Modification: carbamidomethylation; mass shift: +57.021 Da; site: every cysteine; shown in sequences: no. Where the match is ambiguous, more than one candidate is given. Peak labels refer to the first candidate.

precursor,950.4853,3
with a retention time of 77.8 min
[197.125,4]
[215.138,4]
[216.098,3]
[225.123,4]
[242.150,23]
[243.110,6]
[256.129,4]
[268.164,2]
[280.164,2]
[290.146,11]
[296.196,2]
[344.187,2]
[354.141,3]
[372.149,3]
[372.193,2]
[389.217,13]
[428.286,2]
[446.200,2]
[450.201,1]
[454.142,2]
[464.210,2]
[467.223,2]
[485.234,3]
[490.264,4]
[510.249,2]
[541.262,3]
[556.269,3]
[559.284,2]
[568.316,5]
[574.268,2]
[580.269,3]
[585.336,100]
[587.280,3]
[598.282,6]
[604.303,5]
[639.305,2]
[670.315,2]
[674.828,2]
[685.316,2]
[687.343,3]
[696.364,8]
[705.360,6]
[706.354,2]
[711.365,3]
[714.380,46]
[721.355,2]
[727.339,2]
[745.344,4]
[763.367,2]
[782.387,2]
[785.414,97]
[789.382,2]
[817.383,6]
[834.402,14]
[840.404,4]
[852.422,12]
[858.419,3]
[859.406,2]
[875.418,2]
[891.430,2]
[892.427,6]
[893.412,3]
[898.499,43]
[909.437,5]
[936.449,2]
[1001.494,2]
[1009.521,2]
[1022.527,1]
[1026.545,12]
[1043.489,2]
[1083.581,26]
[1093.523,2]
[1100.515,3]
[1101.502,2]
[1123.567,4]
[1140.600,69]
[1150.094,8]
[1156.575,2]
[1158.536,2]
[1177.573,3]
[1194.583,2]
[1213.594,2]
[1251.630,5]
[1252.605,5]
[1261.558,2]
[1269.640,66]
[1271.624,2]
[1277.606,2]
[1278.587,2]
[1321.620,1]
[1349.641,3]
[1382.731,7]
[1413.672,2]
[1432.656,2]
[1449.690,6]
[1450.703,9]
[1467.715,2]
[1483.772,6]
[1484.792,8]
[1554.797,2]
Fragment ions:
  290.146 y2 +DR
  585.336 y5 +PVV
  714.380 y6 +E
  785.414 y7 +A
  898.499 y8 +L
  1026.545 y9 +Q
  1083.581 y10 +G
  1140.600 y11 +G
  1269.640 y12 +E
  1382.731 y13 +I
  1483.772 y14 +T
  1554.797 y15 +A
  1123.567 y22++
  242.150 b2 +LQ
  389.217 b3 +F
  490.264 b4 +T
  604.303 b5 +N
  705.360 b6 +T
  852.422 b7 +F
  909.437 b8 +G
  1093.523 b10 +PS
  1194.583 b11 +T
  1467.715 b14 +TAT
  568.316 y5-NH3
  696.364 y6-H2O
  1009.521 y9-NH3
  1251.630 y12-H2O
  1252.605 y12-NH3
  225.123 b2-NH3
  372.193 b3-NH3
  587.280 b5-NH3
  687.343 b6-H2O
  834.402 b7-H2O
  891.430 b8-H2O
  892.427 b8-NH3
  1277.606 b12-H2O
  1278.587 b12-NH3
  1349.641 b13-NH3
  1449.690 b14-H2O
  1450.703 b14-NH3
  215.138 int. TI
  216.098 int. TN
  243.110 int. GGQ
  296.196 int. PVV
  372.149 int. EGGQ
  464.210 int. FTNT
Peptide candidates:
1) LQFTNTFGPSTTATIEGGQLAEPVVDR	99%
Monoisotopic mass: 2848.4243 Da | Bonds covered: 21 of 26 | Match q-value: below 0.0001 | Protein's organism: Sordaria macrospora | Order taken from the database: L1-Q2, P9-S10, P23-V25, D26-R27

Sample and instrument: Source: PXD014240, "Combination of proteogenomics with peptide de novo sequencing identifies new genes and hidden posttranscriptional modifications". Organism: Sordaria macrospora. Sample conditions: strain: R19027 (wild type); genotype: wild type; genome: PRJNA391581; material: mycelium; time: 7 days; medium: BMM liquid medium; method: trypsin digestion, pH 8. The proteins underwent trypsin digestion.